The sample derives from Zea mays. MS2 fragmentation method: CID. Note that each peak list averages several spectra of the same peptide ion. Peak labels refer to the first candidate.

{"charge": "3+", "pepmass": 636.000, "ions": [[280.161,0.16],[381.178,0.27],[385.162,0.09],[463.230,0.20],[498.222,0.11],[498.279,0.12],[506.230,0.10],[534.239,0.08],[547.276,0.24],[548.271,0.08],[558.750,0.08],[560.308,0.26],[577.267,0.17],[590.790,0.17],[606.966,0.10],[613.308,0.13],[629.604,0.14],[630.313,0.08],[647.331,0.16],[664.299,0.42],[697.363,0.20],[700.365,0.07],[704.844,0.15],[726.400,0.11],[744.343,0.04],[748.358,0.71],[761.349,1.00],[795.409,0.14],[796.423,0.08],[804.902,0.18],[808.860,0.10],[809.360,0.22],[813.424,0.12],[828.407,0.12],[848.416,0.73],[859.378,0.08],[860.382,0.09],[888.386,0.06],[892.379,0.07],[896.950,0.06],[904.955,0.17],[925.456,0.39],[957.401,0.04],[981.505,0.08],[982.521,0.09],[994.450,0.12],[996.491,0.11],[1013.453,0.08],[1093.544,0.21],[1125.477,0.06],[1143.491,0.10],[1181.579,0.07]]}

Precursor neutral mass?
Applying (m/z − 1.00728) × 3 yields 1904.978 Da.

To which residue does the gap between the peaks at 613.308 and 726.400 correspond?
The difference is 113.092, which corresponds to leucine or isoleucine (L/I), residue mass 113.084.

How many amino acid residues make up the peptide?
Residues: 18.

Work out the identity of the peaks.
560.308 is y5; 697.363 is y6 +H; 828.407 is y7 +M; 925.456 is y8 +P; 463.230 is y8(2+); 996.491 is y9 +A; 1093.544 is y10 +P; 547.276 is y10(2+); 590.790 is y11(2+) +S; 647.331 is y12(2+) +L; 704.844 is y13(2+) +D; 748.358 is y14(2+) +S; 804.902 is y15(2+) +I; 848.416 is y16(2+) +S; 904.955 is y17(2+) +L; 498.279 is b5; 613.308 is b6 +D; 726.400 is b7 +L; 813.424 is b8 +S; 981.505 is b10 +PA; 280.161 is b3-H2O; 795.409 is b8-H2O; 630.313 is precursor-NH3(3+); 534.239 is int PAPMH; 796.423 is b8-H2O iso1; 982.521 is b10 iso1

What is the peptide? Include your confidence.
PLSISDLSPAPMHGSQLR
Reliability: confident, 99%
Close rivals: none found

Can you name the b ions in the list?
b5, b6, b7, b8 and b10.